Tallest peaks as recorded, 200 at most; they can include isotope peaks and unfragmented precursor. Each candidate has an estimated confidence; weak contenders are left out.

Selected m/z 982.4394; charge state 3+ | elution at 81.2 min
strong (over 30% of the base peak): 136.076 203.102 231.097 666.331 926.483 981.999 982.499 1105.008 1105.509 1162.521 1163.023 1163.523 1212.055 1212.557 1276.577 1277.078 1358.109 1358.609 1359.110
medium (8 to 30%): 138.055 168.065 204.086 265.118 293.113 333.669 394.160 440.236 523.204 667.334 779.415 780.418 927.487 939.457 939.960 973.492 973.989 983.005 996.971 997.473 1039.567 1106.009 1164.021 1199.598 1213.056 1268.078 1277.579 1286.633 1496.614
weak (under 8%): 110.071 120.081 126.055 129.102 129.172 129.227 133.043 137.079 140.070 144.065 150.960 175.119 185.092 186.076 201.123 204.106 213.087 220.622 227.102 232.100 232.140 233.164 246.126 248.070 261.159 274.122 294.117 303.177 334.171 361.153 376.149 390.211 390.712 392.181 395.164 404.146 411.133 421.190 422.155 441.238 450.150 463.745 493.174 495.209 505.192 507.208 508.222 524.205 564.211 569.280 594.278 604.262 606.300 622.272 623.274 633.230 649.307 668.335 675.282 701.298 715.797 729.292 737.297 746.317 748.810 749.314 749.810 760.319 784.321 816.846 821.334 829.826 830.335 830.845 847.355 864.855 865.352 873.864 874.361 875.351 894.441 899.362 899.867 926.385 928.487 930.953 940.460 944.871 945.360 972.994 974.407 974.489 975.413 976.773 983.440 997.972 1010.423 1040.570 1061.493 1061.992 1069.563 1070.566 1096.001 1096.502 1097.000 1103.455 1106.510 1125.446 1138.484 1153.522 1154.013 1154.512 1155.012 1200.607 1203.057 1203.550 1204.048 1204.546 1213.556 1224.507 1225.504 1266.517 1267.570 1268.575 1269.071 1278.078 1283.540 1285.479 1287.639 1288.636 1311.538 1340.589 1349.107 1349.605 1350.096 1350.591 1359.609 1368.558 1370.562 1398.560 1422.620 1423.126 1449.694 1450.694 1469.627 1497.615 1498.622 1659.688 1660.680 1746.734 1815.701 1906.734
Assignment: TEYEVDSEDRSGQYSC[+57.0215]IFLPEHAGR
Match confidence: very strong
PTMs: carbamidomethylation on C16
Theoretical neutral mass: 2944.2934 Da
Explained intensity: 82%
Bonds covered: 24 of 24
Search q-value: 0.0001
Taxon: Bos taurus
Order taken from the database: none
Fragment assignments: y_6 = 666.331, y_20^2+i = 1163.023, b_2 = 231.097, y_20^2 = 1162.521, y_8 = 926.483, y_23^2+i = 1358.609, y_21^2+i = 1212.557, y_21^2 = 1212.055, y_19^2+i = 1105.509, y_23^2 = 1358.109, a_2 = 203.102, y_22^2+i = 1277.078, y_23^2+2i = 1359.110, immonium Y = 136.076, y_19^2 = 1105.008, y_20^2+2i = 1163.523, y_22^2 = 1276.577, y_7 = 779.415, y_21^2+2i = 1213.056, y_6+i = 667.334, int(EY) = 293.113, y_8+i = 927.487, y_22^2+2i = 1277.579, y_6^2 = 333.669, y_19^2+2i = 1106.009, b_4 = 523.204, b_3 = 394.160, y_4 = 440.236, y_16^2+i = 939.960, y_16^2 = 939.457, y_9 = 1039.567, y_11 = 1286.633, y_10 = 1199.598, y_17^2 = 996.971, y_17^2+i = 997.473, y_20^2+3i = 1164.021, b_13 = 1496.614, int(EY-CO) = 265.118, y_7+i = 780.418, y_22-H2O^2+i = 1268.078, y_1 = 175.119, y_23^2+3i = 1359.609, y_22-H2O^2+2i = 1268.575, y_18^2+i = 1061.992, y_21^2+3i = 1213.556, y_22-H2O^2 = 1267.570, y_9+i = 1040.570, y_18^2 = 1061.493, y_11+i = 1287.639, immonium F = 120.081, y_10+i = 1200.607, y_6-NH3 = 649.307, b_13+i = 1497.615, y_16^2+2i = 940.460, y_7^2 = 390.211, b_13^2 = 748.810, y_19^2+3i = 1106.510, y_23-NH3^2 = 1349.605, b_4+i = 524.205, y_5 = 569.280, y_22^2+3i = 1278.078, y_3 = 303.177, y_6^2+i = 334.171, immonium C(cam) = 133.043, y_21-NH3^2 = 1203.550, b_14^2 = 830.335, b_10 = 1224.507, y_19-NH3^2 = 1096.502, y_2 = 232.140, y_17^2+2i = 997.972, y_23-NH3^2+i = 1350.096, int(YEV) = 392.181, b_5-H2O = 604.262, b_5 = 622.272, y_20-H2O^2 = 1153.522, y_12 = 1449.694, b_14 = 1659.688, y_8+2i = 928.487, int(IF) = 261.159, b_4-H2O = 505.192, int(YEVD) = 507.208, immonium H = 110.071, y_21-NH3^2+i = 1204.048, b_3-H2O = 376.149, int(EY)+i = 294.117, b_6 = 737.297, y_4^2 = 220.622, b_14+i = 1660.680, b_2+i = 232.100, y_19-NH3^2+i = 1097.000, a_4 = 495.209, int(EHAG) = 395.164, b_17^2 = 1010.423, int(SC[+57.0215]) = 248.070, y_23-NH3^2+2i = 1350.591, b_2-H2O = 213.087, b_12 = 1368.558, int(C[+57.0215]I-CO) = 246.126, y_23-H2O^2 = 1349.107, int(IF-CO) = 233.164, b_15^2 = 873.864, y_24^2+i = 1423.126, b_10+i = 1225.504, b_13+2i = 1498.622, int(SC[+57.0215]I) = 361.153, int(C[+57.0215]I) = 274.122, immonium Y+i = 137.079, b_13^2+i = 749.314, b_14-H2O^2 = 821.334, y_4+i = 441.238, y_21-NH3^2+2i = 1204.546, b_13^2+2i = 749.810, y_12+i = 1450.694, b_11 = 1311.538, y_22-H2O^2+3i = 1269.071, b_15-H2O^2 = 864.855, a_5 = 594.278, y_8^2 = 463.745, y_11+2i = 1288.636, b_5+i = 623.274, y_6+2i = 668.335, y_21-H2O^2 = 1203.057, b_16-H2O^2 = 944.871, int(PE) = 227.102, b_15-H2O^2+i = 865.352, int(EYE) = 422.155, a_11 = 1283.540, y_19-H2O^2 = 1096.001, y_7^2+i = 390.712, b_15^2+i = 874.361, a_2+i = 204.106, int(C[+57.0215]IF) = 421.190, b_16 = 1906.734, int(SC[+57.0215]IF) = 508.222, int(YSC[+57.0215]) = 411.133, b_16-NH3^2 = 945.360, int(EYE-H2O) = 404.146, y_24^2 = 1422.620

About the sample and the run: The sample was sourced from Bos taurus. Rod outer segments in LiP buffer, calmodulin titration, 5 min proteinase K or water, boiled, deoxycholate, TCEP/iodoacetamide, trypsin/Lys-C, C18 cleanup; Easy-nLC 1200 C18 120 min gradient, Orbitrap Exploris 480, 41-window DIA; pooled DDA for library. Sample conditions: material: rod outer segment membranes. Peptides were generated by digestion with trypsin. Recorded with HCD fragmentation (instrument: Orbitrap Exploris 480).